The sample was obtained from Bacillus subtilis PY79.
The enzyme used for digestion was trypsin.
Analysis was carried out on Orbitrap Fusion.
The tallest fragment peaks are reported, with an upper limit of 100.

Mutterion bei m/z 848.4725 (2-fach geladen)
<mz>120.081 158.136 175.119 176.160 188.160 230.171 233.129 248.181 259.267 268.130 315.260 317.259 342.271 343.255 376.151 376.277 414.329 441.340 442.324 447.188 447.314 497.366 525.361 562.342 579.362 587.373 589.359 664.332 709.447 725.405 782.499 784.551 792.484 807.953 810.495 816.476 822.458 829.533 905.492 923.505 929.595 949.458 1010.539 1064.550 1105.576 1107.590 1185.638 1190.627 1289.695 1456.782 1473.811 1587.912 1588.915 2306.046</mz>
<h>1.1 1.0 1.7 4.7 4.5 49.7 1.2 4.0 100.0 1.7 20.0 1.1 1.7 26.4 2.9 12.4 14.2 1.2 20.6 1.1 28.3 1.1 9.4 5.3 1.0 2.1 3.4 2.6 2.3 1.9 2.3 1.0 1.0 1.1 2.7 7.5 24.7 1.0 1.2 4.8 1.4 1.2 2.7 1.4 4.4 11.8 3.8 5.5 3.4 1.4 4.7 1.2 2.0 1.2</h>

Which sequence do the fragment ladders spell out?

The precursor appears at m/z 848.4725 with charge 2+; its neutral mass is 1694.930 Da.

y series from the C-terminal end, starting value H2O + H+ (19.018):
y1 376.277: +357.259 = K(+229.16)
y2 447.314: +71.037 = A
y3 562.342: +115.028 = D
y4 725.405: +163.063 = Y
y5 822.458: +97.053 = P
y6 923.505: +101.047 = T
y7 1010.539: +87.034 = S
y8 1107.590: +97.051 = P
Taking the last y ion from MH+ leaves 588.35 = an unassigned stretch

b series read N-terminus first; origin at a proton (1.007):
b1 343.255: +342.248 = L/I with the terminal +229.16
b2 442.324: +99.069 = V
b3 589.359: +147.035 = M(+15.99)

So the match is [+229.1629]-IVM[+15.9949]PSTPYDAK[+229.1629], and its mass works out to 1694.932 Da. The mass differences alone cannot distinguish L from I.

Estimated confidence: 99%
Fragment assignments: 230.171 [cleaved tag]; 447.314 [y2]; 343.255 [b1]; 822.458 [y5]; 442.324 [b2]; 315.260 [a1]; 414.329 [a2]; 376.277 [y1]; 1107.590 [y8]; 525.361 [b3-CH4SO]; 816.476 [p-CH4SO(2+)]; 1190.627 [y9-CH4SO]; 562.342 [y3]; 923.505 [y6]; 1185.638 [b9-CH4SO]; 589.359 [b3]; 1289.695 [y10-CH4SO]; 376.151 [int(PYD)]; 810.495 [b6-CH4SO]; 1010.539 [y7]; 709.447 [b5-CH4SO]; 725.405 [y4]; 905.492 [y6-H2O]; 447.188 [int(PYDA)]